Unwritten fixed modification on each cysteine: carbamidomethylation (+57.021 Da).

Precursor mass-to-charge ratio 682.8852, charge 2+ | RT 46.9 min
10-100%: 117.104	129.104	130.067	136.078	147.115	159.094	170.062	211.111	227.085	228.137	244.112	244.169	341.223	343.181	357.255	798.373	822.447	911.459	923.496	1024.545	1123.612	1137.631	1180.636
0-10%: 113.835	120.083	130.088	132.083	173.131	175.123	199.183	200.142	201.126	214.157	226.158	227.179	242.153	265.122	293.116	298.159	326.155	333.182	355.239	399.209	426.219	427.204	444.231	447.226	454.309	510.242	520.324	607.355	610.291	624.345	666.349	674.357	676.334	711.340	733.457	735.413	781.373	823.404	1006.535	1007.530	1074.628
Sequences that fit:
- VQILLSTYNGEK [99%]
PTMs: none; Chemical formula: C61H101N15O20; Precursor error: +15.5 ppm; Intensity explained: 51%; Backbone bonds with an ion: 9 of 11; Stretches of unproven order: V1-Q2, G10-E11
Fragment assignments: 129.10 -> y1-H2O+ | 130.09 -> y1-NH3+ | 136.08 -> Imm-Y | 147.12 -> y1+ | 173.13 -> internal LS-CO | 199.18 -> internal IL-CO | 200.14 -> a2+ | 201.13 -> internal LS | 211.11 -> b2-NH3+ | 214.16 -> internal QI-CO | 227.18 -> internal IL | 228.14 -> b2+ | 242.15 -> internal QI | 265.12 -> internal TY | 333.18 -> y3+ | 341.22 -> b3+ | 355.24 -> internal QIL | 447.23 -> y4+ | 454.31 -> b4+ | 610.29 -> y5+ | 624.35 -> y11-H2O++ | 711.34 -> y6+ | 798.37 -> y7+ | 911.46 -> y8+ | 1006.54 -> y9-H2O+ | 1007.53 -> y9-H2O+ 13C | 1024.55 -> y9+ | 1137.63 -> y10+

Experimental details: Conditions of this sample: material: bacterial cells; medium: meat simulation medium; time: exponential growth phase. Proteins were digested with trypsin. Mass spectrometer Q Exactive HF-X, fragmentation HCD.